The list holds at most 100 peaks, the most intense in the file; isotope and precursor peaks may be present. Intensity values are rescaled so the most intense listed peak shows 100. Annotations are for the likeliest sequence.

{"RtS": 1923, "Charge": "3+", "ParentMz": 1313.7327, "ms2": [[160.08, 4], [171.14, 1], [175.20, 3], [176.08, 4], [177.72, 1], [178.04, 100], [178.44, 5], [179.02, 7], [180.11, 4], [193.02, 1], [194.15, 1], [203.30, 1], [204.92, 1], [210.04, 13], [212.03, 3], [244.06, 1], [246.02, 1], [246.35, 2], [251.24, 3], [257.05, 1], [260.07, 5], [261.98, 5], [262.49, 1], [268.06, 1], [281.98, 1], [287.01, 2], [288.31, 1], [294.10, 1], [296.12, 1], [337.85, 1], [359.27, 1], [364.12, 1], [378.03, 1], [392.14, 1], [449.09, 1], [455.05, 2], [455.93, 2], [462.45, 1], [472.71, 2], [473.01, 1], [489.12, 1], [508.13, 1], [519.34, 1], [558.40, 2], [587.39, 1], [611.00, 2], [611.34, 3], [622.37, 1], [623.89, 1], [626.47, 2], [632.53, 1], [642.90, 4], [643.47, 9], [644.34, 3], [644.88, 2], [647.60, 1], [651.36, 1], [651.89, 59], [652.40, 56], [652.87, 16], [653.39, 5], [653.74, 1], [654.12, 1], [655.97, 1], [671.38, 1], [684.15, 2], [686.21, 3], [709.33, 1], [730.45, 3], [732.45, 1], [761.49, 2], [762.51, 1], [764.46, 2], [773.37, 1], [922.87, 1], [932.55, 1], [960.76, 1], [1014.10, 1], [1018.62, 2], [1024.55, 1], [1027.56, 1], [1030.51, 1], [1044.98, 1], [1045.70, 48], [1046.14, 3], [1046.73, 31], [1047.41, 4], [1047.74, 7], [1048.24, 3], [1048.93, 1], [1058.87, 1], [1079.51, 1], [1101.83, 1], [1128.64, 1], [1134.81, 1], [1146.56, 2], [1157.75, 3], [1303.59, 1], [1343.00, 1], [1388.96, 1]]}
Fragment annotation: 175.20 y1; 261.98 y2; 686.21 y6; 455.05 y4-NH3; 761.49 b6-NH3; 762.51 b6-NH3 M+1
Suggested sequence: RLVPRRPLSASLGQLNEVGLPSTAILQEEGAVDLPSR (35%); another sequence or form (65%)
Neutral mass: 3938.176 Da

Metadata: Digestion was done with trypsin. The spectra were recorded with HCD fragmentation. Fragment tolerance: 0.5 m/z.